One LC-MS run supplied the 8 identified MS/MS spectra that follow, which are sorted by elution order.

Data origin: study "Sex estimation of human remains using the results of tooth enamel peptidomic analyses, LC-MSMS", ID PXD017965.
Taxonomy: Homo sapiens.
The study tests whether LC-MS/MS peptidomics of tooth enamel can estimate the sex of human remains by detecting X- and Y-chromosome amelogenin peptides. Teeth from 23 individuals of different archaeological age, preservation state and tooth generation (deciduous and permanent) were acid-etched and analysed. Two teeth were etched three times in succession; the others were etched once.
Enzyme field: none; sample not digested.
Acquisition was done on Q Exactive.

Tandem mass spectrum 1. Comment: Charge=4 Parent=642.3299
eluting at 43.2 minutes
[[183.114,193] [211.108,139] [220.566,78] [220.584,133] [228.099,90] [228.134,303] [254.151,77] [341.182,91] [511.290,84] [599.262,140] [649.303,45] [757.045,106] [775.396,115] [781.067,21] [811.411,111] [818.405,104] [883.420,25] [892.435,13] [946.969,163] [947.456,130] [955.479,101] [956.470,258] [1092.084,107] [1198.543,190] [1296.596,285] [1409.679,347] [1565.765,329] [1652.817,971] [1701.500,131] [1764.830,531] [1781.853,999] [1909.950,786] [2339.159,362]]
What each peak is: b2-NH3 (211.108) | b2 (228.134) | y10++ (599.262) | y23+++ (818.405) | y17-NH3++ (946.969) | y17++ (955.479) | y11 (1296.596) | y12 (1409.679) | y14 (1565.765) | y15 (1652.817) | y16-NH3 (1764.830) | y16 (1781.853) | y17 (1909.950) | y22 (2339.159)
Putative IDs:
#1 LNASGTIKESGVLVHEGDRGRQEN [very likely]
Modified residues: none | Calculated mass: 2565.2895 Da | Precursor error: +0.4 ppm | Intensity explained: 74% | Protein match: Dentin sialophosphoprotein (DSPP, Q9NZW4) | Position in protein: 48-71 | Protein's organism: Homo sapiens | Stretches of unproven order: A3-I7, G11-V12, H15-N24

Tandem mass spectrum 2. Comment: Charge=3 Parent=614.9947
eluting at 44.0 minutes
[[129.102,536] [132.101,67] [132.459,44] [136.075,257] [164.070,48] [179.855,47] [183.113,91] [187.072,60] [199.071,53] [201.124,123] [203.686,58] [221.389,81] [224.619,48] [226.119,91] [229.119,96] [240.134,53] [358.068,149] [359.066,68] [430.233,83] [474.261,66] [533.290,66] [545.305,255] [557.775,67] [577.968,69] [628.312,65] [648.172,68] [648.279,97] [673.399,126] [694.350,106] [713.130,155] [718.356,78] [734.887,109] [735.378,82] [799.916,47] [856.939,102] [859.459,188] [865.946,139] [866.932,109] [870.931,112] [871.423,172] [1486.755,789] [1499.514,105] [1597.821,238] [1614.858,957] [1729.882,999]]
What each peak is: internal-GE (187.072) | a2 (201.124) | b2 (229.119) | y8++ (430.233) | y4 (474.261) | y5 (545.305) | y6 (673.399) | y13-H2O++ (734.887) | y13-NH3++ (735.378) | y15-NH3++ (856.939) | y8 (859.459) | y13 (1486.755) | y14-NH3 (1597.821) | y14 (1614.858) | y15 (1729.882)
Putative IDs:
#1 IDKNLREDGEKAAREV [very likely]
Modified residues: none | Calculated mass: 1841.9595 Da | Precursor error: +1.5 ppm | Intensity explained: 58% | Protein match: Guanine nucleotide-binding protein G(i) subunit alpha-2 (GNAI2, P04899) | Position in protein: 19-34 | Protein's organism: Homo sapiens | Stretches of unproven order: N4-D8, G9-E10, A13-V16

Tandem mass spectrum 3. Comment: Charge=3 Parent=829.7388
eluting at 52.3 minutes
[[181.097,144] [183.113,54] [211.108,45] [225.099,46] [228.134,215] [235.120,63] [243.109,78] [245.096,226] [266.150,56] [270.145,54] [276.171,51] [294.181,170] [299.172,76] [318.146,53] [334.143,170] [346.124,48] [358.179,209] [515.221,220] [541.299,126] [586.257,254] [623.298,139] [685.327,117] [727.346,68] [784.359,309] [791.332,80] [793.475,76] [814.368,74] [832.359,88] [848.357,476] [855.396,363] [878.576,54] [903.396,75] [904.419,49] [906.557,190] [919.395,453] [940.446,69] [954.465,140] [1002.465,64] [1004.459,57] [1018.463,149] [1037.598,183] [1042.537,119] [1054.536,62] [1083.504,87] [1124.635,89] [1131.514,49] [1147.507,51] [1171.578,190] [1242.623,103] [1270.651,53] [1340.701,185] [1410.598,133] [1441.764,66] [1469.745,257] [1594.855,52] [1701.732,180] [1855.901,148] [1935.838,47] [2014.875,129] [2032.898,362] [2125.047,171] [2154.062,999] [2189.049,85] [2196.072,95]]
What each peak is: b2-NH3 (211.108) | b2 (228.134) | internal-PM[+15.9949] (245.096) | y3-CH4SO (270.145) | b3 (299.172) | y3 (334.143) | internal-SEE (346.124) | y8-CH4SO (784.359) | y7 (791.332) | b8 (793.475) | y8 (848.357) | y9-CH4SO (855.396) | b9 (906.557) | y9 (919.395) | y10-CH4SO (954.465) | y19-NH3++ (1002.465) | y10 (1018.463) | b10 (1037.598) | y11-CH4SO (1083.504) | b11 (1124.635) | y11 (1147.507) | b13 (1340.701) | b14 (1469.745) | y21-CH4SO (2125.047) | b21 (2154.062) | y21 (2189.049) | y22-CH4SO (2196.072)
Putative IDs:
#1 LNAPARLGIMSSEEVAGGREDPM[+15.9949]A [near certain]
Modified residues: oxidation on M23 | Calculated mass: 2486.1894 Da | Precursor error: +2.1 ppm | Intensity explained: 57% | Protein match: Ameloblastin (AMBN, Q9NP70) | Position in protein: 251-274 | Protein's organism: Homo sapiens | Stretches of unproven order: L1-N2, P4-G8, S12-E13, G18-D21, P22-A24

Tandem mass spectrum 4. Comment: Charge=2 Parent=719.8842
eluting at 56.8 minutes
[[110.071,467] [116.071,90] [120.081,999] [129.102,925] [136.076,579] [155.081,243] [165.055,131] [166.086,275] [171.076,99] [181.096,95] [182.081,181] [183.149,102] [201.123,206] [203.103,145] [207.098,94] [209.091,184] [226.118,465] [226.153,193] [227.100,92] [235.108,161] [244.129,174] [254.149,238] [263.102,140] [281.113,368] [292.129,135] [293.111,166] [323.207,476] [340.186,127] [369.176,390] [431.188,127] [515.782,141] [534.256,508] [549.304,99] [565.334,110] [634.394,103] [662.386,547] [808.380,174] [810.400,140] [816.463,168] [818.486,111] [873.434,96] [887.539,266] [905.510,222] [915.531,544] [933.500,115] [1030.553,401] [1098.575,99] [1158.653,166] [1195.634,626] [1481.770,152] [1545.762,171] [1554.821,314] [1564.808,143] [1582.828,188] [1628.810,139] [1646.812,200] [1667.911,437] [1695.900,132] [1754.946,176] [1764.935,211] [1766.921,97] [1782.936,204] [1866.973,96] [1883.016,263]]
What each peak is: F immonium (120.081) | y1 (166.086) | b2-H2O (226.118) | b2-NH3 (227.100) | b2 (244.129) | internal-PGV (254.149) | y2-H2O (263.102) | y2 (281.113) | internal-KPP (323.207) | internal-PEL (340.186) | internal-PGVD (369.176) | y5 (534.256) | b5-NH3 (549.304) | internal-PKPEL (565.334) | internal-PPKPEL (662.386) | y8 (873.434) | b8 (905.510) | y10 (1098.575) | b11 (1158.653) | y11 (1195.634)
Putative IDs:
#1 DKPPKPELPGVDF [very likely]
Modified residues: none | Calculated mass: 1437.7504 Da | Precursor error: +2.4 ppm | Intensity explained: 40% | Protein match: Ameloblastin (AMBN, Q9NP70) | Position in protein: 171-183 | Protein's organism: Homo sapiens | Stretches of unproven order: D1-K2, P4-K5, P6-L8, P9-V11

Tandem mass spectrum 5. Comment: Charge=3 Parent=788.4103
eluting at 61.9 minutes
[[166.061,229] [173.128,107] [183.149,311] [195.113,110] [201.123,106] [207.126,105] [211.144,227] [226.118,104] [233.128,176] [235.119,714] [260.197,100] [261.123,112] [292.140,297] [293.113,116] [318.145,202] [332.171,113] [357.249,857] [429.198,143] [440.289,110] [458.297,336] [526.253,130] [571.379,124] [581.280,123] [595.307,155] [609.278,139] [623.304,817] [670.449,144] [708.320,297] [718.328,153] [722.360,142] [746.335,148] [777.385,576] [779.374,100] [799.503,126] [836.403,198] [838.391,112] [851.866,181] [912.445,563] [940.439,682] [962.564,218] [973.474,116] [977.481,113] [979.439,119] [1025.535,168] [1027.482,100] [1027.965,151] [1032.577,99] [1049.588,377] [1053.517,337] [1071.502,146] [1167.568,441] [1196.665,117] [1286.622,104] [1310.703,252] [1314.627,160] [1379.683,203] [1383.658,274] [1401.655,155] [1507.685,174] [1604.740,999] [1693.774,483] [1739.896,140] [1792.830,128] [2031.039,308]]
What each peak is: internal-PL-CO (183.149) | b2 (195.113) | internal-PH-CO (207.126) | internal-PL (211.144) | internal-PH (235.119) | y2 (260.197) | internal-HPG (292.140) | internal-YE (293.113) | internal-PGY (318.145) | b3 (332.171) | y3 (357.249) | internal-HPGH (429.198) | y4-H2O (440.289) | y4 (458.297) | internal-PHPGH (526.253) | y5 (571.379) | a6 (595.307) | internal-PGHPGY (609.278) | b6 (623.304) | y6 (670.449) | b8 (777.385) | y7 (799.503) | b15-H2O++ (838.391) | a9 (912.445) | b9 (940.439) | y8 (962.564) | a10 (1025.535) | y9 (1049.588) | b10 (1053.517) | b11 (1167.568) | y10 (1196.665) | y11 (1310.703) | b12 (1314.627) | b13-H2O (1383.658) | b13 (1401.655) | b15 (1693.774) | b16 (1792.830)
Putative IDs:
#1 PPHPGHPGYINFSYEVLTPLK [near certain]
Modified residues: none | Calculated mass: 2362.2110 Da | Precursor error: -0.8 ppm | Intensity explained: 68% | Protein match: Amelogenin, X isoform (AMELX, Q99217) | Position in protein: 20-40 | Protein's organism: Homo sapiens | Stretches of unproven order: P4-H6, P7-G8, L20-K21

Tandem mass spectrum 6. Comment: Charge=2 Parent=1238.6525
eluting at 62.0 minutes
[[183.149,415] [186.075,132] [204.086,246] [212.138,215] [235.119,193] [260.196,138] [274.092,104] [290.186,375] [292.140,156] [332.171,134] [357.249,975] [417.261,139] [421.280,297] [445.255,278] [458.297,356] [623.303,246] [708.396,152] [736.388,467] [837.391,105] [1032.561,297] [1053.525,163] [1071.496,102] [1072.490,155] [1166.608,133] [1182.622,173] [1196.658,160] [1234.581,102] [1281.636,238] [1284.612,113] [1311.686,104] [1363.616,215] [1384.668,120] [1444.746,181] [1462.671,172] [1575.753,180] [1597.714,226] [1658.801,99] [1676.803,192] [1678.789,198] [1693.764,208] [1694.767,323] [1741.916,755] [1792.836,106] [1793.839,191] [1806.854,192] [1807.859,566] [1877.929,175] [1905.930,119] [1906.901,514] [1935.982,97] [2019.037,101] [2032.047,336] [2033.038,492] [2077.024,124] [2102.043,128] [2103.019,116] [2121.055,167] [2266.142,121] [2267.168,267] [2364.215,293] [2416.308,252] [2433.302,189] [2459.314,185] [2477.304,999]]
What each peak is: a2 (183.149) | y2 (260.196) | b3-H2O (290.186) | internal-HPG (292.140) | internal-PPH (332.171) | y3 (357.249) | a4 (417.261) | b4 (445.255) | y4 (458.297) | internal-PPHPGH (623.303) | a7 (708.396) | b7 (736.388) | y9-NH3 (1032.561) | b10 (1053.525) | b11 (1166.608) | y10 (1196.658) | b16 (1806.854) | a17 (1877.929) | b17 (1905.930) | y18 (2032.047) | y18 iso1 (2033.038) | b19-H2O (2102.043) | b19-NH3 (2103.019)
Putative IDs:
#1 LPPHPGHPGYINFSYEVLTPLK [near certain]
Modified residues: none | Calculated mass: 2475.2951 Da | Precursor error: -1.9 ppm | Intensity explained: 40% | Protein match: Amelogenin, X isoform (AMELX, Q99217) | Position in protein: 19-40 | Protein's organism: Homo sapiens | Stretches of unproven order: L1-H4, P5-H7, P8-Y10, F13-E16, L21-K22

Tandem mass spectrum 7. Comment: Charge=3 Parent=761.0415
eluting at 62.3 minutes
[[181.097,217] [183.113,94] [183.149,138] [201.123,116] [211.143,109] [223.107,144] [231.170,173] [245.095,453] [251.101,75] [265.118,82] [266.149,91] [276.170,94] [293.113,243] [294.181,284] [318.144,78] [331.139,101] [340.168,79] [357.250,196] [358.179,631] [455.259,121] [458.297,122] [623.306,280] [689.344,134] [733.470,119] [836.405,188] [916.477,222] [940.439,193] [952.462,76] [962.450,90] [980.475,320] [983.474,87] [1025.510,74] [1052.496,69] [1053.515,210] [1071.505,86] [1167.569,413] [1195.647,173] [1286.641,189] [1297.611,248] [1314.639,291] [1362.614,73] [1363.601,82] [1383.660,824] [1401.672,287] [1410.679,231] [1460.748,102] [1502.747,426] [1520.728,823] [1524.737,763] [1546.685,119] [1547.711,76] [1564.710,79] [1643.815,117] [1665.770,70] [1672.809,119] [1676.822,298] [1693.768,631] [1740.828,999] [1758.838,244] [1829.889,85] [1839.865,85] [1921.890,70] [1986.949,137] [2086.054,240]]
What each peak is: b2-CH4SO (181.097) | y2 (231.170) | b2 (245.095) | b3-CH4SO (294.181) | internal-PGY (318.144) | b3-H2O (340.168) | b3 (358.179) | internal-PPHPGH (623.306) | b6 (689.344) | b15++ (836.405) | b9-CH4SO (916.477) | b9 (980.475) | b12 (1297.611) | b14-CH4SO (1460.748) | b14 (1524.737) | b16-H2O (1740.828) | b16 (1758.838) | b17 (1921.890) | b18-CH4SO (1986.949)
Putative IDs:
#1 M[+15.9949]PLPPHPGHPGYINFSYEVL [near certain]
Modified residues: oxidation on M1 | Calculated mass: 2280.1038 Da | Precursor error: -0.5 ppm | Intensity explained: 40% | Protein match: Amelogenin, X isoform (AMELX, Q99217) | Position in protein: 17-36 | Protein's organism: Homo sapiens | Stretches of unproven order: M1-P2, P4-H6, P7-H9, P10-Y12, I13-N14, V19-L20

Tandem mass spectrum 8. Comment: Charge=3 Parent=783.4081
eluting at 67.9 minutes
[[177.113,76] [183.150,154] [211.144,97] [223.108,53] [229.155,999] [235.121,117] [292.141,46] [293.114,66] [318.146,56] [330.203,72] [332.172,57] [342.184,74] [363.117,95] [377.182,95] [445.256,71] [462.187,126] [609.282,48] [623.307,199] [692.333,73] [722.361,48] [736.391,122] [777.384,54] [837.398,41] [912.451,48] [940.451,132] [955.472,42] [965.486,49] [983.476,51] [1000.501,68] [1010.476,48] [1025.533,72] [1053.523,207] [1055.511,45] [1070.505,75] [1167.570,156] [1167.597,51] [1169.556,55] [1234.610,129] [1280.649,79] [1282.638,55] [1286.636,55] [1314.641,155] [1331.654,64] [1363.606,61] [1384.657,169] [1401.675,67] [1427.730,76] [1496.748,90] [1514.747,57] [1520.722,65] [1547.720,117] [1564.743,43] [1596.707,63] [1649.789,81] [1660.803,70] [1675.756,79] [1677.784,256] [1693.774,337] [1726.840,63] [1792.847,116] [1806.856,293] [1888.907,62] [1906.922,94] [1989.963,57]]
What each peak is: a2 (183.150) | b2 (211.144) | y2 (229.155) | internal-HPG (292.141) | internal-PGY (318.146) | y3 (330.203) | internal-PPH (332.172) | b4 (445.256) | internal-PGHPGY (609.282) | internal-PPHPGH (623.307) | b7 (736.391) | a10 (1025.533) | b10 (1053.523) | b12 (1280.649) | b13 (1427.730) | b14-H2O (1496.748) | b14 (1514.747) | b15-NH3 (1660.803) | b16 (1806.856) | b17-NH3 (1888.907)
Putative IDs:
#1 LPPHPGHPGYINFSYEVLTPL [near certain]
Modified residues: none | Calculated mass: 2347.2001 Da | Precursor error: +1.0 ppm | Intensity explained: 43% | Protein match: Amelogenin, X isoform (AMELX, Q99217) | Position in protein: 19-39 | Protein's organism: Homo sapiens | Stretches of unproven order: L1-P2, P3-H4, P5-H7, P8-Y10, I11-N12, Y15-E16, V17-L18, P20-L21